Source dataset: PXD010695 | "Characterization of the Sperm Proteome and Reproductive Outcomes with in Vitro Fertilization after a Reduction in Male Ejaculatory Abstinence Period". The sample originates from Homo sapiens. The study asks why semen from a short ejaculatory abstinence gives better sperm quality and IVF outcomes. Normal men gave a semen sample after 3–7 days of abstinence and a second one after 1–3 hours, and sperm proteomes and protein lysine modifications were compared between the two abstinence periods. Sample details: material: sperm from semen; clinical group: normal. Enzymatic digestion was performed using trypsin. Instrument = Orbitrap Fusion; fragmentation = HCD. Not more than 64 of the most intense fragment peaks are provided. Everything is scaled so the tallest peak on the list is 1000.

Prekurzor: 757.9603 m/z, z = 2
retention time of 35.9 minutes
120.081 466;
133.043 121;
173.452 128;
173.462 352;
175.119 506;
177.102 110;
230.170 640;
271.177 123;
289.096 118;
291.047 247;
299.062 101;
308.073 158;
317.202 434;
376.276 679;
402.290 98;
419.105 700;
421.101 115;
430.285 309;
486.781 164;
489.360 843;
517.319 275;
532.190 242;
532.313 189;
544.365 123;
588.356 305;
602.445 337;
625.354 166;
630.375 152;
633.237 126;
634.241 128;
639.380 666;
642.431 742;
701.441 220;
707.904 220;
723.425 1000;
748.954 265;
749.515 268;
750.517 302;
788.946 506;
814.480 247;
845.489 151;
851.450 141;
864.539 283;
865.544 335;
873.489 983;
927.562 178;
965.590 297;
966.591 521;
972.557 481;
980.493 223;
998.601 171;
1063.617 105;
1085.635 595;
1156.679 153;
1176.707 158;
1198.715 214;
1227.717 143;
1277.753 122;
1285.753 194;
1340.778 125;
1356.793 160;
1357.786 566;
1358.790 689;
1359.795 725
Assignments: {"y1": 175.119, "y6": 642.431, "y8": 814.480, "y9": 927.562, "y10": 998.601, "y12": 1198.715, "b1": 317.202, "b2": 430.285, "b3": 517.319, "b4": 588.356, "b5": 701.441, "b7": 873.489, "b8": 972.557, "b9": 1085.635, "b10": 1156.679, "b11": 1227.717, "y2-17": 271.177, "a2": 402.290, "a7": 845.489, "prec-18^2": 748.954, "tag ion": 230.170}
Best candidate: (tmt)-SLSALGDVIAALR, 0.99
Modifications: a TMT 6/10/11-plex tag on the N-terminus | Precursor mass error: +2.0 ppm | Backbone bonds with an ion: 11 of 12 | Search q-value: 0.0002 | Protein match: Kinesin-like protein KIFC3 (KIFC3, Q9BVG8) | Position in protein: 700-712 | Species: Homo sapiens | Precursor neutral mass: 1513.906 Da | Residues whose order the peaks leave open: G6-D7